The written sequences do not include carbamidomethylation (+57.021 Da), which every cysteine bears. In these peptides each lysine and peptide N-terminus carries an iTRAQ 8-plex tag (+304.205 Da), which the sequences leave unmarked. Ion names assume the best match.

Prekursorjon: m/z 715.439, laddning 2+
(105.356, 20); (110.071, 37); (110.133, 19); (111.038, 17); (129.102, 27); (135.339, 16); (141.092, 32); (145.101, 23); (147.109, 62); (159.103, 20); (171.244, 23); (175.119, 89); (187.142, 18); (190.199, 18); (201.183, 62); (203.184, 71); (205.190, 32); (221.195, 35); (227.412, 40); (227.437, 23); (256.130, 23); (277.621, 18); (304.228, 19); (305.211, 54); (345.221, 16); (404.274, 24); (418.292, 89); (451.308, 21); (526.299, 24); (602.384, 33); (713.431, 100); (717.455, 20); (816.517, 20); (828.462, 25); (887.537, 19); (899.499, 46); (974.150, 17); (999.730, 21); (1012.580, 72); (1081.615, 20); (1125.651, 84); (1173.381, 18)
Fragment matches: 175.119 y_1; 256.130 int APS; 305.211 tag ion; 418.292 b_1; 526.299 y_5-NH3; 713.431 y_7; 717.455 b_4; 816.517 b_5; 828.462 y_8; 899.499 y_9; 1012.580 y_10
Leading candidate: LIADVAPSAIR
Chance of being right: 0.99
Modifications: only the fixed ones
Monoisotopic mass: 1428.8607 Da
Share of listed intensity explained: 38%
Source protein: Flap endonuclease 1 (FEN1, A0A452DZ26)
Residues whose order the peaks leave open: A6-I10

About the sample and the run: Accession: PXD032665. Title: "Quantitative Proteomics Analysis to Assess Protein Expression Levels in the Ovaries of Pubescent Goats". Material from Capra hircus was analysed. Experimental condition: strain: Anhui white goat; material: ovary; itraq mix: prepubertal and pubertal ovaries. Enzymatic digestion was performed using trypsin. The data come from Q Exactive HF.